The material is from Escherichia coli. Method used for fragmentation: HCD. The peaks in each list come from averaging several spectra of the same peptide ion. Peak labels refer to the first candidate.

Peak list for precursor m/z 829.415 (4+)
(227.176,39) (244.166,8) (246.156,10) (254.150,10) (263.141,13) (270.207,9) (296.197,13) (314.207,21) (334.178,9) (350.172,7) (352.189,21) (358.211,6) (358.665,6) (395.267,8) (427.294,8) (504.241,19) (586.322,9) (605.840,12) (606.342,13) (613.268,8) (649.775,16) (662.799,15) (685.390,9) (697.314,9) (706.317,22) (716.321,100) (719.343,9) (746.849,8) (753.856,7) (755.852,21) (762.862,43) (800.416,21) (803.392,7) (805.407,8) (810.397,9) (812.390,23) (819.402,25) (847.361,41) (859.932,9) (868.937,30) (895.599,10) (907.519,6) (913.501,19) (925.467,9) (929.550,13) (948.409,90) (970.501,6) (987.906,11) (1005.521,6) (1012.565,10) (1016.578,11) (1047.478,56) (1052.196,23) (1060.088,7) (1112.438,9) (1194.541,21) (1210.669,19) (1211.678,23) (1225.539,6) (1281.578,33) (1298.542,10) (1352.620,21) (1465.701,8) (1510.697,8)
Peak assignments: y2 at 246.156 | y4 at 504.241 | y6 at 716.321 | y6^2 at 358.665 | y7 at 847.361 | y8 at 948.409 | y9 at 1047.478 | y10 at 1194.541 | y11 at 1281.578 | y13 at 1465.701 | b2 at 227.176 | b3 at 314.207 | b16^2 at 762.862 | b17^2 at 819.402 | b18^2 at 868.937 | b3-18 at 296.197 | b4-18 at 395.267 | b16-18^2 at 753.856 | b17-18^2 at 810.397 | b18-18^2 at 859.932 | internal-SFV at 334.178
Putative IDs: {"IISVN(deam)GAAAHC(cam)ASVGDIVIIASFVTMPDEEAR": 0.90}
Molecular formula: C143H232N38O48S2
Calculated mass: 3313.6323 Da
Matched intensity: 54%
Backbone bonds with an ion: 14 of 31
Species: Escherichia coli